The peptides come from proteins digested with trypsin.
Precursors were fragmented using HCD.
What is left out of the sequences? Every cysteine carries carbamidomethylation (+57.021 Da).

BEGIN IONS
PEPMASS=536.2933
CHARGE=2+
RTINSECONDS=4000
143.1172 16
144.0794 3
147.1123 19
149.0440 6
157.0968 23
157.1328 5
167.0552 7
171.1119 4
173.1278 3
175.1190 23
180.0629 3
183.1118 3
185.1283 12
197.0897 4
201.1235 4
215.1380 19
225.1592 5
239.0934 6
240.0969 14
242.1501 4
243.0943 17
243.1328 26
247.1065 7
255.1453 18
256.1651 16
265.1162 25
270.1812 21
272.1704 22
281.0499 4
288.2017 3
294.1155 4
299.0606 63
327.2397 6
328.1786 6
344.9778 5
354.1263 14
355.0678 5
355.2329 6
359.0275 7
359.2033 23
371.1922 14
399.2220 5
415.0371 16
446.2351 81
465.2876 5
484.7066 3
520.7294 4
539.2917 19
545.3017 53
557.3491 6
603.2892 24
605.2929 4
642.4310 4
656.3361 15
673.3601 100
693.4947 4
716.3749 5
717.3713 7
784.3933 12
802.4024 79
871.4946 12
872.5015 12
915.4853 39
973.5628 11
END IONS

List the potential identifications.
- GVLEQVSSPR | confident, 99%

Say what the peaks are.
175.1190 = y1 | 272.1704 = y2 | 359.2033 = y3 | 446.2351 = y4 | 545.3017 = y5 | 673.3601 = y6 | 802.4024 = y7 | 915.4853 = y8 | 157.0968 = b2 | 270.1812 = b3 | 399.2220 = b4 | 255.1453 = y2-17 | 656.3361 = y6-17 | 328.1786 = y6-18(2+) | 784.3933 = y7-18 | 215.1380 = internal-LE-28 | 243.1328 = internal-LE | 371.1922 = internal-LEQ

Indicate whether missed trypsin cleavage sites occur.
Missed sites: 0.

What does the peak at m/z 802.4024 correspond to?
That peak, m/z 802.4024, is y7: the last 7 residues (EQVSSPR), charge 1+.

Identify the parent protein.
ABC transporter domain-containing protein (AZI85_14905, A0A150WU46, Bdellovibrio bacteriovorus), residues 208 to 217; the same sequence is also encoded elsewhere (other genes: 2).

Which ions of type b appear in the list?
b2, b3 and b4.